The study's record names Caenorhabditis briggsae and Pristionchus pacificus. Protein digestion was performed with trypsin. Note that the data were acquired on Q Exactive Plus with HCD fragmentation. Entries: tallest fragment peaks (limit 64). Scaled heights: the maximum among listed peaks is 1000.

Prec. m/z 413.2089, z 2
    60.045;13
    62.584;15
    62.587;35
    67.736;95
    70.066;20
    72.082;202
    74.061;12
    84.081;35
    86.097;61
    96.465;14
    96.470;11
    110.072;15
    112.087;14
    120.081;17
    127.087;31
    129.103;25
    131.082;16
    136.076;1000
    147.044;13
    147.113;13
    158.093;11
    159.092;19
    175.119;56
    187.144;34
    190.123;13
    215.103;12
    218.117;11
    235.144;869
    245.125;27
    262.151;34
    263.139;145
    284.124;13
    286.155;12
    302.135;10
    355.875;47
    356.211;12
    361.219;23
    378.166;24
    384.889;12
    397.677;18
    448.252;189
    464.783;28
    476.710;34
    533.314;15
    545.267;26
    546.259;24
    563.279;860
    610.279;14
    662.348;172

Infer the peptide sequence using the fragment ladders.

Taking the precursor at m/z 413.2089 with its charge of 2+, we get a neutral mass of 824.403 Da.

In the y series, reading runs from the C-terminus and begins at water plus a proton (19.018):
y1 175.119: +156.101 = R
y2 262.151: +87.032 = S
y3 361.219: +99.068 = V
y4 448.252: +87.033 = S
y5 563.279: +115.027 = D
y6 662.348: +99.069 = V
Between the last y ion and the whole peptide (MH+): 163.06 = Y

Here is the b series, read from the N-terminus and starting from a proton (1.007):
b2 263.139: +262.132 = a gap that may be V + Y (this step gives no order)
b3 378.166: +115.027 = D

Calculated mass 824.403 Da; matched peptide YVDSVSR.

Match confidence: firm
Fragment assignments:
- 136.076: immonium Y
- 235.144: a2
- 563.279: y5
- 72.082: immonium V
- 448.252: y4
- 662.348: y6
- 263.139: b2
- 175.119: y1
- 262.151: y2
- 545.267: y5-H2O
- 546.259: b5-H2O
- 378.166: b3
- 361.219: y3
- 112.087: immonium R-NH3
- 284.124: VDS-H2O internal
- 60.045: immonium S
- 215.103: VD internal
- 158.093: y1-NH3
- 302.135: VDS internal